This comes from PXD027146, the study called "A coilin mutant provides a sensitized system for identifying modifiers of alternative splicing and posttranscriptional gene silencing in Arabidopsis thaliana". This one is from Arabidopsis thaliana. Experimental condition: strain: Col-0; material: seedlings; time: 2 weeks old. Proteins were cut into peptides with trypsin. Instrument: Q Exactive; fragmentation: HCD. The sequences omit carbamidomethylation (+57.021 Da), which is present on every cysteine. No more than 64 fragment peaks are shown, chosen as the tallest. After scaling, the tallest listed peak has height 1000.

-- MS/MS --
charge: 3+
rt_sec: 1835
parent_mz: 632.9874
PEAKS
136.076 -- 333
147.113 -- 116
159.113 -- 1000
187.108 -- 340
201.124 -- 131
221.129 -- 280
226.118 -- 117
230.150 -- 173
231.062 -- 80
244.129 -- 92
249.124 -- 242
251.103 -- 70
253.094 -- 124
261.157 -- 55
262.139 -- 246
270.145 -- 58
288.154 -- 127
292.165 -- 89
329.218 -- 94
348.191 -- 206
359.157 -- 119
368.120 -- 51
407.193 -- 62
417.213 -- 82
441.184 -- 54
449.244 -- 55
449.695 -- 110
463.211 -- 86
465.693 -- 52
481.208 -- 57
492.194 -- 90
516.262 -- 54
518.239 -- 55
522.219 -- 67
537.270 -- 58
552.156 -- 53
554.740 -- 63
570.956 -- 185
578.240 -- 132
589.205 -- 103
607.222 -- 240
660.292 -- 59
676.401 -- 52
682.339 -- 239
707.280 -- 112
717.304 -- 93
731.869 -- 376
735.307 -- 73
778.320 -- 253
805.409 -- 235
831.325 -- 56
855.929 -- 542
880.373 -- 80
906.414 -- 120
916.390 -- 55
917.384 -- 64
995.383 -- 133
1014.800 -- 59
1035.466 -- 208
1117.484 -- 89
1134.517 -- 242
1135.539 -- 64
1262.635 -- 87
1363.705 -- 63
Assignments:
a2: 159.113
y15++: 855.929
y13++: 731.869
b2: 187.108
int. TF-CO: 221.129
y7: 778.320
y10: 1134.517
int. TF: 249.124
y12++: 682.339
y14++: 805.409
y9: 1035.466
y3: 348.191
y15+++: 570.956
int. TK: 230.150
y5: 578.240
int. VT: 201.124
b3: 288.154
y8: 906.414
y1: 147.113
y6: 707.280
int. VTK: 329.218
y2-NH3: 244.129
y10-NH3: 1117.484
y11: 1262.635
y4: 463.211
b4-H2O: 417.213
int. DD: 231.062
b3-H2O: 270.145
y14+++: 537.270
y2: 261.157
y9++: 518.239
Likeliest peptide: SVTFVTKVEKAEDDSNK (prob. 0.99)
Mods: none
Formula: C81H133N21O31
Calculated mass: 1895.9476 Da
Mass error: -3.8 ppm
Explained intensity: 67%
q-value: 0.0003